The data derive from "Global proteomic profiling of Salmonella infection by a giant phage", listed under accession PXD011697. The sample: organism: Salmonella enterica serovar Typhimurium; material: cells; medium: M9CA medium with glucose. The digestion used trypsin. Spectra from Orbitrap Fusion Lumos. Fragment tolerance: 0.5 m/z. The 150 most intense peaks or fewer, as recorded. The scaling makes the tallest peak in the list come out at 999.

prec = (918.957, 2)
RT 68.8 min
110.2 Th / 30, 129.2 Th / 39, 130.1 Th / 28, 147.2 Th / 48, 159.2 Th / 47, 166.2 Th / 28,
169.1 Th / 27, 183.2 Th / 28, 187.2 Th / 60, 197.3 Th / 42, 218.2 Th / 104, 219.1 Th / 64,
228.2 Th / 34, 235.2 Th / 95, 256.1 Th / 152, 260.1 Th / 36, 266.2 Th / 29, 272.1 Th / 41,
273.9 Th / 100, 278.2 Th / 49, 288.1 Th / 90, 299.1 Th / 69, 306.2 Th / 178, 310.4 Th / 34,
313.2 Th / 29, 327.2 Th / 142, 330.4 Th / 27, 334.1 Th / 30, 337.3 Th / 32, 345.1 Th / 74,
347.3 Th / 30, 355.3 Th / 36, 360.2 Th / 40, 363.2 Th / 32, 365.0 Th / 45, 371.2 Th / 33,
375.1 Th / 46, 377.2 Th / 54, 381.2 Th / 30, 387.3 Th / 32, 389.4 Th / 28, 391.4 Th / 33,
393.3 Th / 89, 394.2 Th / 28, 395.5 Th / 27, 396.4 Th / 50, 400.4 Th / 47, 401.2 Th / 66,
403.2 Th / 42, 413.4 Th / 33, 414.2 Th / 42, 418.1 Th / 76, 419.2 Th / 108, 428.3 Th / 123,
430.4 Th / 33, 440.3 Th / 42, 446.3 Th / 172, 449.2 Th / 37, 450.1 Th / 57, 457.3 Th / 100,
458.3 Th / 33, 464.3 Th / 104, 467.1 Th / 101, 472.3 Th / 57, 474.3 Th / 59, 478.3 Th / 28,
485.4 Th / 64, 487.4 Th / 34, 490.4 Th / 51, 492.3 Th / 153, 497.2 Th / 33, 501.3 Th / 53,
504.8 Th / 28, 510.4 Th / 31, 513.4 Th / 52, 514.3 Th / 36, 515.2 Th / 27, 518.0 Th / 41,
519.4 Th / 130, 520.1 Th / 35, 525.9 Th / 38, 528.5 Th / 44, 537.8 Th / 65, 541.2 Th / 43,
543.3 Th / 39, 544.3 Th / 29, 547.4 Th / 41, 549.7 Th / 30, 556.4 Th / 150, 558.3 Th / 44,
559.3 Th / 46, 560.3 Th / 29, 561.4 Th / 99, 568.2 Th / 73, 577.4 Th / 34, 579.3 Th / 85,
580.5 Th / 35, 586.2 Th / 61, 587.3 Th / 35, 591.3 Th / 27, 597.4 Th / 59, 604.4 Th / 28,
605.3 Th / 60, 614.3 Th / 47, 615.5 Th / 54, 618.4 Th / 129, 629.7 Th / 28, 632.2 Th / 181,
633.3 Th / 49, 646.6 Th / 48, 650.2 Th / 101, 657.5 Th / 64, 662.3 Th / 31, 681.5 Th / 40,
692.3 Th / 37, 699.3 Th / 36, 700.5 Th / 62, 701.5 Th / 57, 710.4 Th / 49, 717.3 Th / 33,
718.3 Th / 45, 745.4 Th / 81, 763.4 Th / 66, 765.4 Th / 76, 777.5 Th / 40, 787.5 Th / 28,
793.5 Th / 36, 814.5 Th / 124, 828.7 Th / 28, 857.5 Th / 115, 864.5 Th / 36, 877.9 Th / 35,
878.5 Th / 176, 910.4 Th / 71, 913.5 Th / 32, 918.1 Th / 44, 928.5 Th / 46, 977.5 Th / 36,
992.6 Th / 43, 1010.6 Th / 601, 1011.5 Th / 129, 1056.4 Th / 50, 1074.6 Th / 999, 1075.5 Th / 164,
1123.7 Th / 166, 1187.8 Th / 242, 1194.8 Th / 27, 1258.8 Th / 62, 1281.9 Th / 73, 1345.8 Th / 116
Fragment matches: 147.2 y1 | 218.2 y2 | 347.3 y3 | 519.4 y5 | 618.4 y6 | 765.4 y7 | 878.5 y8 | 977.5 y9 | 1074.6 y10 | 1187.8 y11 | 1258.8 y12 | 1345.8 y13 | 187.2 b2 | 492.3 b5 | 579.3 b6 | 650.2 b7 | 763.4 b8 | 129.2 y1-H2O | 501.3 y5-H2O | 169.1 b2-H2O | 256.1 b3-H2O | 327.2 b4-H2O | 474.3 b5-H2O | 561.4 b6-H2O | 632.2 b7-H2O | 745.4 b8-H2O | 159.2 a2 | 464.3 a5 | 580.5 b6 iso1 | 633.3 b7-H2O iso1 | 1075.5 y10 iso1
Ranking: {"ADSAM[+15.9949]SALPVLM[+15.9949]VTAEAK": "99%"}
Modified residues: oxidation on M5 and oxidation on M12
Calculated mass: 1835.9009 Da
Matched intensity: 36%
Bond coverage: 13 of 17
Residues the ladder does not order: A1-D2, S3-M5, T14-A15